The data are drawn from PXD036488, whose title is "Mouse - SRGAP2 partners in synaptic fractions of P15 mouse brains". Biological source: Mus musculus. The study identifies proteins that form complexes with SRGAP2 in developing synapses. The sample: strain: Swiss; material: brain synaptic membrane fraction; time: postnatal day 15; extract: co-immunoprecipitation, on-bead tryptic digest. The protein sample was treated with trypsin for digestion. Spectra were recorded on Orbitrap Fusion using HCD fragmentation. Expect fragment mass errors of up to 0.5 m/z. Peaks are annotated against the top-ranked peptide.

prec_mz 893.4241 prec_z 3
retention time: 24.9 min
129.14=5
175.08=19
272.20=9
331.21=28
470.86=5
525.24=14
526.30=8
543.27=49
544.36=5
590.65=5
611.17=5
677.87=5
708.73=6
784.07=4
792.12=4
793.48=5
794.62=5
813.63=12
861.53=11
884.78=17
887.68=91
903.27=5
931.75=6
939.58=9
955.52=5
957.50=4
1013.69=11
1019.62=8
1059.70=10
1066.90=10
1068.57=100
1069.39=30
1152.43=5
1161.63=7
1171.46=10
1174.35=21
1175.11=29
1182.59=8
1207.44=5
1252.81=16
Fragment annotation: y1 at 175.08, y4^2 at 272.20, y2 at 331.21, y4-18 at 525.24, y4 at 543.27, b15^2 at 813.63, b16-18^2 at 861.53, p-18^3 at 887.68, y17^2 at 903.27, y18^2 at 931.75, b20-18^2 or y20-17^2 at 1059.70, b10 at 1171.46, b22^2 at 1174.35, b23^2 at 1252.81
Likeliest peptide: SNRWSWGSPLHGSSSIHSGDPDRR
ID confidence: 90%
Runners-up: nothing close
Mods: none
Elemental formula: C113H168N40O37
Precursor mass error: +0.4 ppm
Matched intensity: 49%
Backbone bonds with an ion: 7 of 23
Taxon: Mus musculus
Precursor neutral mass: 2677.250 Da